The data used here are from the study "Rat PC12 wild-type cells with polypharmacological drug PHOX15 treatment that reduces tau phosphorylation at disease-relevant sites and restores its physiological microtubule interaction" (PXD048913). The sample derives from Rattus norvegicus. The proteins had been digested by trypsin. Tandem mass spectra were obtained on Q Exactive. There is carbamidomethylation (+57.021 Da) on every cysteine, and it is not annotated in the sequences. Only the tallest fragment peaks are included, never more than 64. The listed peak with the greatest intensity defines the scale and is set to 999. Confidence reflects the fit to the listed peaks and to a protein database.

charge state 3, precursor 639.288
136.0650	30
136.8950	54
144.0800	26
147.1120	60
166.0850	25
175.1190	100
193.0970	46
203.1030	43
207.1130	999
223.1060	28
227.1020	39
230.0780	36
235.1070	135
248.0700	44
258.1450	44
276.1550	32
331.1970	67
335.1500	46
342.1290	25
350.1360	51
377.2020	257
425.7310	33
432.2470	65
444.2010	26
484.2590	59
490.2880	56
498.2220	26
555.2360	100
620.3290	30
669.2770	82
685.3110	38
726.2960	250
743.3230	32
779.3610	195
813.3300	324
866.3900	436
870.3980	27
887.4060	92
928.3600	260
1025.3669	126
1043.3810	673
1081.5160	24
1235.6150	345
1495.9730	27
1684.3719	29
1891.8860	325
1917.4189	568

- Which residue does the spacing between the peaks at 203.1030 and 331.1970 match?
  Measured gap 128.0940 versus residue mass 128.0950: a match to lysine (K).

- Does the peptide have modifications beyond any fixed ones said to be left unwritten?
  No modification to report.

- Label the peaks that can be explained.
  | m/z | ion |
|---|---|
| 147.1120 | y1 |
| 276.1550 | y2 |
| 377.2020 | y3 |
| 490.2880 | y4 |
| 779.3610 | y6 |
| 866.3900 | y7 |
| 203.1030 | b2 |
| 331.1970 | b3 |
| 432.2470 | b4 |
| 887.4060 | b9 |
| 444.2010 | b9++ |
| 258.1450 | y2-H2O |
| 870.3980 | b9-NH3 |
| 230.0780 | DGG internal |
| 342.1290 | PED internal |

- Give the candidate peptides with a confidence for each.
  1) TTKTPEDGGYSCEITEK, 90%
Likely also present: SFDDSGNGYCR, charge 2, m/z 639.24; its peaks: y1 175.1190, b2 235.1070, y2 335.1500, b3 350.1360, y4 555.2360, y5 669.2770, y6 726.2960, y7 813.3300, y8 928.3600, y9 1043.3810